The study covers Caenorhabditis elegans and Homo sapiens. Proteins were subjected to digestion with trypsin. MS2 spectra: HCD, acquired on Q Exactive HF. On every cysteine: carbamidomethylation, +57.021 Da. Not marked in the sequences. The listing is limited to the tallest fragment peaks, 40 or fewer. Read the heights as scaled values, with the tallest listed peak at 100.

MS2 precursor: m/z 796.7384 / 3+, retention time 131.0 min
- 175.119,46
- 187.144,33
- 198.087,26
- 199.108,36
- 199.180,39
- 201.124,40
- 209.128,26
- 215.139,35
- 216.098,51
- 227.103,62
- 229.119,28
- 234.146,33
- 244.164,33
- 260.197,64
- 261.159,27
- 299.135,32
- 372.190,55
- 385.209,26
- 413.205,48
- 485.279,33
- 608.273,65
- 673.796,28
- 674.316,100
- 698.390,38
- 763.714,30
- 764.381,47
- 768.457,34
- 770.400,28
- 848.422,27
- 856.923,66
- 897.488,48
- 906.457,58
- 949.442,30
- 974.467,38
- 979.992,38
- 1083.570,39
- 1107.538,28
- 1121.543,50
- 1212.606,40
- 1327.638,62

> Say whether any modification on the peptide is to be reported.
No, there is none to report.

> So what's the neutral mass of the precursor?
The m/z less the proton mass (1.00728), all multiplied by 3, is 2387.193 Da.

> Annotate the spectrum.
187.144,TL-CO internal
198.087,b2-H2O
201.124,SI internal
215.139,TL internal
216.098,b2
229.119,ID internal
234.146,y2
261.159,LF internal
299.135,b3-H2O
372.190,VANS internal
413.205,b4-NH3
764.381,y13 2+
768.457,y7
856.923,y15 2+
897.488,y8
906.457,y16 2+
979.992,y17 2+
1083.570,y9
1121.543,b20 2+
1212.606,y10
1327.638,y11

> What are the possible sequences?
QSTLFVANSIDEWEAIRGHSK
Certainty: 99%

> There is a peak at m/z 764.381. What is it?
Ion y13 2+ is the peak at m/z 764.381: the last 13 residues (SIDEWEAIRGHSK), charge 2+.

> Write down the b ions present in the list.
b2 and b20.

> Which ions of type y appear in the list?
y2, y7, y8, y9, y10, y11, y13, y15, y16 and y17.

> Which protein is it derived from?
C-type lectin domain-containing protein 88 (clec-88, Q86NG3, Caenorhabditis elegans), residues 113 to 133.